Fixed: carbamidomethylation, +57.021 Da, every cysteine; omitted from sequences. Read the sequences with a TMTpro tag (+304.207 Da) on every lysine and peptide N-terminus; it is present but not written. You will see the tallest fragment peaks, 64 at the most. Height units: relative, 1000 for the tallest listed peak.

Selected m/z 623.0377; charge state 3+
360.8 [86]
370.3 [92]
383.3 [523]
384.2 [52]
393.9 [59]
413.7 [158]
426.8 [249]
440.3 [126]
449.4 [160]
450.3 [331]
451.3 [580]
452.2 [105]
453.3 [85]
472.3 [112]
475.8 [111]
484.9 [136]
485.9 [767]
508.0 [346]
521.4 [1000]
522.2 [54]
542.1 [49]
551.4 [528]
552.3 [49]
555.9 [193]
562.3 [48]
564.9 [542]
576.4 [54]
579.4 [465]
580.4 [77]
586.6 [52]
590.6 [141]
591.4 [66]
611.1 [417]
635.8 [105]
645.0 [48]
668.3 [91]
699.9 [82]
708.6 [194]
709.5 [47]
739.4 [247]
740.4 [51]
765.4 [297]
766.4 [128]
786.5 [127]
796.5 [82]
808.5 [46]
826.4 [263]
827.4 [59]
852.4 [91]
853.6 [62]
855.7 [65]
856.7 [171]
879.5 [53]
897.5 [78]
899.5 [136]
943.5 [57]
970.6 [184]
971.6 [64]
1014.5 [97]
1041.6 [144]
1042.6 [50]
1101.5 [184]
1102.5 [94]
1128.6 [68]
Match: LQLELNLCQK
Reliability: probable
Formula: C70[13C]14H145N17[15N]4O23S | Calculated monoisotopic mass: 1866.0894 Da | Precursor mass error: +1.0 ppm | Intensity explained: 27% | Organism: Homo sapiens | Precursor neutral mass: 1866.091 Da | Stretches of unproven order: L1-N6
Assignments: 370.3 y3^2, 426.8 y4^2, 451.3 y1, 452.2 y1 iso1, 555.9 b7-18^2, 562.3 y2-17, 564.9 b7^2, 579.4 y2, 580.4 y2 iso1, 645.0 b8^2, 699.9 b9-18^2, 739.4 y3, 740.4 y3 iso1, 852.4 y4, 853.6 y4 iso1, 1128.6 b7

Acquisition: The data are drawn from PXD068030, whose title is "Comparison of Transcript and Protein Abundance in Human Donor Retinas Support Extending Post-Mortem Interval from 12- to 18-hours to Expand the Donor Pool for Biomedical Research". Biological source: Homo sapiens. Conditions of this sample: material: retina (macular punch inferior to fovea); mixed in multiplex: post-mortem interval 12 h and 18 h, 7 donors; fraction: high pH fraction 32% acetonitrile. Enzymatic digestion was performed using trypsin. The peptide ions were fragmented by CID; the mass spectrometer was Orbitrap Eclipse. Expect fragment mass errors of up to 0.5 m/z.